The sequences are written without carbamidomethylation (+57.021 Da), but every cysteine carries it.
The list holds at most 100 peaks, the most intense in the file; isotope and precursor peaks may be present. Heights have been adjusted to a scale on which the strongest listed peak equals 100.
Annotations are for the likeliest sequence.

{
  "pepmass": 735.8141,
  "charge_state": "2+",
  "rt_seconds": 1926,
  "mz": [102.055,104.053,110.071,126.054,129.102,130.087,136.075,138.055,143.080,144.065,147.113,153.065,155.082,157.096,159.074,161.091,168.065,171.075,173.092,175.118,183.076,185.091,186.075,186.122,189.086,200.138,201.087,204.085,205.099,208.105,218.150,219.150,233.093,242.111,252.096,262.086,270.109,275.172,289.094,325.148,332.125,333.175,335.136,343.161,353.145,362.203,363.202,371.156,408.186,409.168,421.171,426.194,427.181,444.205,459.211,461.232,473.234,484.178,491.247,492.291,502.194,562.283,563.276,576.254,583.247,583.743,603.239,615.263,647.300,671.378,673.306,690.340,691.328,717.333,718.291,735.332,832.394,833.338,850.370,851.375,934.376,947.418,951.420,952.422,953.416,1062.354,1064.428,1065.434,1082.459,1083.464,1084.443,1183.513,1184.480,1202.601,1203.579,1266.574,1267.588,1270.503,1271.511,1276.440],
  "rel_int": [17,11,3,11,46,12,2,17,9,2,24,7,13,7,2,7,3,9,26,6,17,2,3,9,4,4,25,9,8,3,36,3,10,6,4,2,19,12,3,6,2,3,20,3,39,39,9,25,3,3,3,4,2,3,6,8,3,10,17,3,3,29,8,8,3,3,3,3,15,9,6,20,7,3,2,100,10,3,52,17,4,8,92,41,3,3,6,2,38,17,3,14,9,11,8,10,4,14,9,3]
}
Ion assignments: y1 +K = 147.113; y2 +A = 218.150; y3 +G = 275.172; y4 +S = 362.203; y5 +E = 491.247; y6 +A = 562.283; y7 +Q = 690.340; y8 +C = 850.370; y9 +T = 951.420; y10 +M = 1082.459; y11 +T = 1183.513; b2 +EA = 201.087; y1-H2O = 129.102; y1-NH3 = 130.087; y2-H2O = 200.138; y5-H2O = 473.234; y8-NH3 = 833.338; y11-H2O++ = 583.247; b2-H2O = 183.076; b3-H2O = 270.109; b4-H2O = 371.156; b5-H2O = 502.194; b6-H2O = 603.239; a1 = 102.055; a2 = 173.092; int AS = 159.074; int ST-CO = 161.091; int ST-H2O = 171.075; int ST = 189.086; int TM-CO = 205.099; int TM = 233.093; int TC = 262.086; int CQ = 289.094; int STMT = 421.171; imm. M = 104.053; y2 isotope = 219.150; y11-H2O++ isotope = 583.743; y8 isotope = 851.375; y9 isotope = 952.422; y10 isotope = 1083.464
Plausible peptides:
#1 EASTMTCQAESGAK (99%)
Molecular formula: C56H95N17O25S2
Theoretical neutral mass: 1469.6126 Da
Error: +0.7 ppm
Explained intensity: 59%
Backbone bonds with an ion: 12 of 13
From protein: G protein-regulated inducer of neurite outgrowth 3 (Gprin3, Q8BWS5)
Neutral mass: 1469.614 Da
Residues the ladder does not order: E1-A2

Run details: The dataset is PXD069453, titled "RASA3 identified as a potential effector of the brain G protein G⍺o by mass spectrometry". The sample derives from Mus musculus. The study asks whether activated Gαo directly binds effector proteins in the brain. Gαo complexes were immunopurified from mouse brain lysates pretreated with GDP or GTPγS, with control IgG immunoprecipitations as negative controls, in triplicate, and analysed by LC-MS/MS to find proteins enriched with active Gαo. Experimental condition: material: whole brain lysate immunoprecipitate; treatment: anti-Gαo IP, GTPγS; dose: 100 µM nucleotide; extract: gel plug in-gel tryptic digest. Peptides were produced with trypsin as the protease. The spectra were recorded on Q Exactive Plus.